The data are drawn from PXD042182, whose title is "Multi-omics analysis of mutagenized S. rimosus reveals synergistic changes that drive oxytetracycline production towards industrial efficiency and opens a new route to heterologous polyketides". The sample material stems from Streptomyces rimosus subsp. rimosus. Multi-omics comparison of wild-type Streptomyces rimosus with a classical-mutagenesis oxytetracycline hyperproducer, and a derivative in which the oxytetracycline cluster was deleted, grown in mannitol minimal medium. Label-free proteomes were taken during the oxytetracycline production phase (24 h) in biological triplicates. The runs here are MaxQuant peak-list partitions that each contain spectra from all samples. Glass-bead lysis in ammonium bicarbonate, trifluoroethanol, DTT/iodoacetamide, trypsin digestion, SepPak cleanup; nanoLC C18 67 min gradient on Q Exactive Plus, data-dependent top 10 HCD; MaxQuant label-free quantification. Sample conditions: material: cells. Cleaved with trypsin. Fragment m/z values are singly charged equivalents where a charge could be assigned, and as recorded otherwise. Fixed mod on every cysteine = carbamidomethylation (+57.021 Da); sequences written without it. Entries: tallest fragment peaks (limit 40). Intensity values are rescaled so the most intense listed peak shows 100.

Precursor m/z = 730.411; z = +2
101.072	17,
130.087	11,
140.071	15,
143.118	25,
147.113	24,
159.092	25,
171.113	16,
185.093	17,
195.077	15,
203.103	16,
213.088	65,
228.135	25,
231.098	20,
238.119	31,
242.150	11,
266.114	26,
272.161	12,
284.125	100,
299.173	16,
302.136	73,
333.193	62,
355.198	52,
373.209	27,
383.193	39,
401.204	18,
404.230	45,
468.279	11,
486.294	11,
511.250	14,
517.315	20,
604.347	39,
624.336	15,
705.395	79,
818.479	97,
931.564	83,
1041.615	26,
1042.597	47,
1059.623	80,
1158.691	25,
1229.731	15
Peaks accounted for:
y1 147.113
y2 333.193
y3 404.230
y4 517.315
y5 604.347
y6 705.395
y7 818.479
y8 931.564
y9 1059.623
y10 1158.691
y11 1229.731
b2 231.098
b3 302.136
b4 401.204
y1-NH3 130.087
y9-H2O 1041.615
y9-NH3 1042.597
b2-H2O 213.088
b3-H2O 284.125
b4-H2O 383.193
b5-H2O 511.250
b6-H2O 624.336
a2 203.103
a4 373.209
int AV-CO 143.118
int AV 171.113
int VQ 228.135
int QL 242.150
int TAV 272.161
int AVQ 299.173
imm(Q) 101.072
imm(W) 159.092
Proposed sequence: ETAVQLLTSLAWK - almost certain
Mods: none
Calculated mass: 1458.8082 Da
Matched intensity: 87%
Cleavages seen: 11 of 12
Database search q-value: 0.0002
Stretches of unproven order: E1-T2